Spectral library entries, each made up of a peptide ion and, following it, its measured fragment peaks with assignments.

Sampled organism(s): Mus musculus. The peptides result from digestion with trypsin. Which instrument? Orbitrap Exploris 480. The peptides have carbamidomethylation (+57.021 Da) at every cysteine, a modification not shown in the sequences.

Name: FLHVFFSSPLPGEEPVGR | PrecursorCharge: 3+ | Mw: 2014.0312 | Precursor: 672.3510
Mass | Intensity | ion
:-: | :-: | :-:
110.071 | 10 | imm(H)
120.080 | 42 | imm(F)
129.101 | 10 | 
136.075 | 30 | 
147.112 | 8 | 
155.081 | 6 | 
159.090 | 12 | 
175.118 | 16 | y1
183.148 | 12 | 
187.143 | 7 | 
197.127 | 12 | 
202.081 | 55 | 
211.143 | 5 | 
215.137 | 7 | 
217.132 | 15 | 
219.112 | 5 | 
226.118 | 12 | 
245.127 | 20 | 
247.074 | 7 | 
249.159 | 4 | 
263.136 | 9 | 
267.114 | 6 | 
268.163 | 7 | internal LPG
277.150 | 10 | 
284.122 | 5 | internal PGE
339.203 | 5 | 
358.211 | 6 | 
398.217 | 16 | b3
413.161 | 6 | internal PGEE
425.222 | 6 | 
428.260 | 18 | y4
441.250 | 4 | 
455.257 | 4 | 
472.286 | 18 | 
497.285 | 11 | b4
505.309 | 13 | 
522.266 | 12 | 
557.302 | 8 | y5
558.334 | 12 | 
571.355 | 9 | 
611.283 | 7 | 
635.348 | 9 | 
644.354 | 12 | b5
686.341 | 10 | y6
708.364 | 5 | 
732.401 | 57 | 
740.330 | 7 | 
743.364 | 25 | y7
784.504 | 13 | 
785.486 | 30 | 
791.419 | 9 | b6
840.416 | 98 | y8
845.429 | 4 | 
872.364 | 12 | 
912.562 | 5 | 
929.466 | 14 | 
932.552 | 13 | 
933.567 | 5 | 
947.472 | 13 | b8-H2O
965.483 | 8 | b8
1009.612 | 28 | 
1029.604 | 100 | 
1058.452 | 9 | 
1129.479 | 10 | 
Confidence: 0.99

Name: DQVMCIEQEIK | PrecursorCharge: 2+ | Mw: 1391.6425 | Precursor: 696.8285
Mass | Intensity | ion
:-: | :-: | :-:
110.070 | 3 | 
115.049 | 2 | 
120.080 | 3 | 
129.065 | 5 | 
129.101 | 8 | y1-H2O
130.085 | 6 | y1-NH3
133.042 | 3 | imm(C(cam))
133.060 | 38 | 
136.075 | 3 | 
147.112 | 10 | y1
155.117 | 3 | 
175.118 | 2 | 
181.059 | 2 | 
184.070 | 2 | 
199.069 | 2 | 
203.120 | 3 | internal VM-CO
209.054 | 5 | 
216.096 | 7 | a2
226.081 | 7 | b2-H2O
227.065 | 14 | b2-NH3
231.116 | 2 | internal VM
240.097 | 3 | internal EQ-H2O
240.132 | 2 | 
244.091 | 100 | b2
246.125 | 4 | internal CI-CO
258.107 | 5 | internal EQ
260.194 | 6 | y2
274.120 | 3 | internal CI
280.128 | 2 | 
292.077 | 7 | internal MC
298.137 | 4 | 
308.121 | 2 | 
314.155 | 3 | 
325.148 | 2 | b3-H2O
326.132 | 4 | b3-NH3
343.159 | 22 | b3
369.137 | 3 | internal EQE-H2O
371.182 | 2 | 
371.226 | 4 | y3-H2O
387.148 | 4 | internal EQE
389.238 | 4 | y3
391.144 | 4 | internal VMC
403.160 | 3 | internal CIE
405.159 | 4 | internal MCI
474.196 | 2 | b4
499.285 | 3 | y4-H2O
500.270 | 6 | y4-NH3
517.295 | 8 | y4
531.217 | 4 | internal CIEQ
534.201 | 4 | internal MCIE
628.325 | 4 | y5-H2O
646.338 | 16 | y5
660.259 | 8 | 
662.260 | 3 | 
759.421 | 15 | y6
773.340 | 2 | 
791.300 | 9 | 
890.367 | 3 | 
902.423 | 4 | y7-NH3
919.450 | 38 | y7
941.472 | 2 | 
1033.464 | 2 | y8-NH3
1050.490 | 49 | y8
1149.559 | 25 | y9
Confidence: 0.99

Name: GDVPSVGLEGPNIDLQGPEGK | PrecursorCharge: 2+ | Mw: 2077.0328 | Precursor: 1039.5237
Mass | Intensity | ion
:-: | :-: | :-:
110.071 | 8 | 
120.081 | 8 | 
129.102 | 12 | y1-H2O
136.075 | 16 | 
147.112 | 8 | y1
157.096 | 8 | internal VG
167.081 | 16 | internal PS-H2O
175.119 | 11 | 
185.091 | 21 | internal PS
204.134 | 11 | y2
227.070 | 16 | 
234.144 | 9 | 
266.147 | 22 | internal VPS-H2O
272.125 | 12 | b3
284.122 | 6 | internal EGP
284.160 | 8 | internal VPS
299.172 | 8 | internal LQG
329.147 | 18 | 
341.180 | 19 | internal PSVG
392.193 | 9 | 
410.203 | 7 | 
426.273 | 13 | 
430.228 | 17 | y4
436.255 | 8 | 
438.199 | 14 | b5-H2O
454.267 | 13 | internal PSVGL
456.211 | 10 | b5
469.240 | 7 | y5-H2O
487.249 | 56 | y5
490.303 | 10 | 
506.235 | 11 | 
513.234 | 28 | 
537.269 | 7 | b6-H2O
560.266 | 33 | 
565.297 | 8 | 
583.307 | 17 | internal PSVGLE
598.286 | 20 | y6-NH3
615.311 | 17 | y6
626.309 | 7 | 
728.389 | 34 | y7
734.351 | 12 | 
843.418 | 26 | y8
844.434 | 9 | 
847.430 | 8 | 
975.491 | 9 | 
994.489 | 9 | 
1011.476 | 8 | 
1021.512 | 17 | 
1031.489 | 8 | 
1079.543 | 7 | 
1085.475 | 7 | 
1167.599 | 44 | y11
1190.685 | 7 | 
1224.612 | 100 | y12
1335.673 | 17 | y13-H2O
1353.661 | 50 | y13
1460.657 | 7 | 
1466.735 | 13 | y14
1505.786 | 6 | 
1519.712 | 14 | 
1523.769 | 46 | y15
1524.753 | 30 | 
1525.788 | 7 | 
1806.910 | 48 | y18
Confidence: 0.99

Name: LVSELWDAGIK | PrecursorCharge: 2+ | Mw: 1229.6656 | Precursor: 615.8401
Mass | Intensity | ion
:-: | :-: | :-:
120.080 | 20 | 
129.066 | 6 | 
129.101 | 12 | y1-H2O
130.086 | 7 | y1-NH3
136.075 | 9 | 
147.075 | 4 | 
147.112 | 12 | y1
159.091 | 11 | imm(W)
171.076 | 5 | 
173.128 | 17 | 
175.118 | 17 | 
183.112 | 11 | 
185.164 | 100 | a2
189.086 | 15 | 
197.128 | 4 | 
199.070 | 5 | 
199.179 | 6 | 
201.121 | 12 | 
213.158 | 28 | b2
217.080 | 27 | 
226.118 | 4 | 
227.061 | 7 | 
240.096 | 9 | 
244.091 | 4 | internal DAG
258.105 | 8 | 
260.195 | 4 | y2
302.149 | 4 | 
305.162 | 7 | 
312.153 | 9 | internal SEL-H2O
317.216 | 12 | y3
322.184 | 8 | 
330.163 | 15 | internal SEL
345.137 | 8 | 
347.190 | 4 | 
388.253 | 31 | y4
411.216 | 5 | 
415.195 | 5 | internal LWD
453.226 | 15 | 
503.280 | 23 | y5
516.244 | 5 | internal SELW
524.261 | 26 | 
534.248 | 6 | 
625.309 | 52 | 
631.269 | 4 | 
649.276 | 5 | 
689.358 | 31 | y6
741.322 | 4 | 
754.362 | 5 | 
759.323 | 7 | 
768.419 | 4 | 
772.377 | 74 | 
792.453 | 4 | 
802.443 | 27 | y7
882.424 | 12 | 
883.413 | 17 | 
900.434 | 42 | 
931.482 | 10 | y8
1000.511 | 4 | y9-H2O
1011.469 | 5 | 
1018.515 | 94 | y9
1029.475 | 33 | 
1098.495 | 11 | 
1116.511 | 71 | 
1118.507 | 8 | 
Confidence: 0.99

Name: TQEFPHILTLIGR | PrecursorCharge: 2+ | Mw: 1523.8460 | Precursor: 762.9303
Mass | Intensity | ion
:-: | :-: | :-:
110.071 | 23 | imm(H)
119.080 | 8 | 
120.080 | 17 | imm(F)
129.102 | 16 | 
130.086 | 12 | 
136.075 | 19 | 
147.112 | 21 | 
159.091 | 13 | 
173.127 | 17 | 
175.118 | 16 | y1
187.144 | 12 | 
190.052 | 7 | 
199.179 | 27 | 
201.122 | 8 | 
212.101 | 10 | b2-H2O
227.174 | 8 | 
230.112 | 32 | b2
233.128 | 6 | 
235.117 | 15 | 
239.112 | 8 | 
245.129 | 11 | 
260.195 | 14 | 
261.122 | 6 | 
296.194 | 7 | 
344.145 | 9 | 
346.085 | 9 | 
359.154 | 37 | b3
359.206 | 7 | 
373.278 | 10 | 
437.285 | 9 | 
459.174 | 9 | 
465.280 | 17 | 
475.183 | 8 | 
504.319 | 13 | 
559.353 | 7 | y5
575.285 | 6 | 
588.268 | 8 | 
590.208 | 7 | 
617.406 | 11 | 
645.261 | 8 | 
672.439 | 25 | y6
676.373 | 7 | 
703.289 | 14 | 
732.426 | 10 | 
785.521 | 23 | y7
795.454 | 7 | 
823.445 | 15 | 
847.461 | 20 | 
922.576 | 11 | 
922.585 | 16 | y8
938.461 | 10 | 
962.483 | 45 | 
965.593 | 15 | 
993.475 | 8 | 
995.489 | 8 | 
996.485 | 12 | 
1019.633 | 100 | y9
1065.559 | 7 | 
1075.554 | 7 | 
1109.537 | 19 | 
1166.719 | 9 | 
1192.571 | 14 | 
1210.583 | 10 | 
1295.745 | 20 | y11
Confidence: 0.99